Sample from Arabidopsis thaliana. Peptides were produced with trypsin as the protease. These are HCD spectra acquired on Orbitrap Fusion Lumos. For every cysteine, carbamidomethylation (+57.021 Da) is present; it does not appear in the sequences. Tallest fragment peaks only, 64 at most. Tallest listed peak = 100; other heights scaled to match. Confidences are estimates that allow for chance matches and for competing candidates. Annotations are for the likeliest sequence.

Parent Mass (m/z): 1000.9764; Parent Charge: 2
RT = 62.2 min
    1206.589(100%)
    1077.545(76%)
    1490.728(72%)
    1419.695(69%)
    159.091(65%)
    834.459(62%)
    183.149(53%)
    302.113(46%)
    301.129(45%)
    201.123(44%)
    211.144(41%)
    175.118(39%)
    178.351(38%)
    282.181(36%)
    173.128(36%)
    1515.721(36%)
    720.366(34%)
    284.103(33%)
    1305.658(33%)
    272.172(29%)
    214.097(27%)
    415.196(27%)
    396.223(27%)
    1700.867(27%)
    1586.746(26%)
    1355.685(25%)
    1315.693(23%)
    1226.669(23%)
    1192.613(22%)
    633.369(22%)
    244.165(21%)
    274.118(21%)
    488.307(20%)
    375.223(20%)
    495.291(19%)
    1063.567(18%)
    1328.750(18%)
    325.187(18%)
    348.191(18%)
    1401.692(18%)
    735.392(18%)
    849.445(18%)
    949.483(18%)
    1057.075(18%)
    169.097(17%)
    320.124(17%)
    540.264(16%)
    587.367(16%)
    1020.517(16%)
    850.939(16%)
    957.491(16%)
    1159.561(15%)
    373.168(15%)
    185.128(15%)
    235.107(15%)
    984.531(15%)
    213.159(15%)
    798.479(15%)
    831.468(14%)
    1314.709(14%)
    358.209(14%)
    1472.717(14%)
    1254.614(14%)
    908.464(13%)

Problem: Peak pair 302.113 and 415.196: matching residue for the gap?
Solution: A residue mass of 113.084, that of leucine or isoleucine (L/I), matches the observed gap of 113.083.

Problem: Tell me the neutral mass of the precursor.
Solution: (m/z − 1.00728) × 2 = 1999.938 Da.

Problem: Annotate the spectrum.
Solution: 175.118 [y1]; 272.172 [y2]; 633.369 [y5]; 849.445 [y7]; 1063.567 [y9]; 1192.613 [y10]; 1355.685 [y11]; 1515.721 [y12]; 1586.746 [y13]; 302.113 [b2]; 415.196 [b3]; 284.103 [b2-18]; 274.118 [a2]; 159.091 [imm(W)]

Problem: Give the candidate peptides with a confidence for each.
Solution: DWLACYETLTDYVVPR, probability 0.99

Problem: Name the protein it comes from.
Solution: V-type proton ATPase subunit C (VHA-C, Q9SDS7), residues 195 to 210.